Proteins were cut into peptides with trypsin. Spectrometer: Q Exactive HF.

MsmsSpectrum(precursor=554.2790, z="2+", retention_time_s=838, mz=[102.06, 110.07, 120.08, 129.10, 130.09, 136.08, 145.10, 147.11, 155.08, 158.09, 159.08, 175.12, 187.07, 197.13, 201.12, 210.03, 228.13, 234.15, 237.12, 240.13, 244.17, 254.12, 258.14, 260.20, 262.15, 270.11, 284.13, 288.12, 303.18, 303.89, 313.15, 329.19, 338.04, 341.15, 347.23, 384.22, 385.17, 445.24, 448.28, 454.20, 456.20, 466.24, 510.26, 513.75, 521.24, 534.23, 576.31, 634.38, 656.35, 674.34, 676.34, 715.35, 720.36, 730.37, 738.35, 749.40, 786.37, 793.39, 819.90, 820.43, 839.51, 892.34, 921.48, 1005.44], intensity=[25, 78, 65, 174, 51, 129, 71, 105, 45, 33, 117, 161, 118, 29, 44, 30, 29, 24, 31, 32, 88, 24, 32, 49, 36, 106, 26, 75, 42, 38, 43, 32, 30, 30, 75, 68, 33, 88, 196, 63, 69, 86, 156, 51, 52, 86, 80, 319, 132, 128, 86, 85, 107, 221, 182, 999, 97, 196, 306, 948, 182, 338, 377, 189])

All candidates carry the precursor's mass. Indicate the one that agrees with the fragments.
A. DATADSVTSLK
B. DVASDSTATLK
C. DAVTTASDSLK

Choose A, DATADSVTSLK.

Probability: 0.99
Assignments: {"y1-H2O+": 129.10, "y1-NH3+": 130.09, "y1+": 147.11, "a2+": 159.08, "b2+": 187.07, "internal VT": 201.12, "y2+": 260.20, "b3-H2O+": 270.11, "b3+": 288.12, "b4-H2O+": 341.15, "y3+": 347.23, "y4+": 448.28, "y6+": 634.38, "y7+": 749.40, "y8+": 820.43, "y9+": 921.48}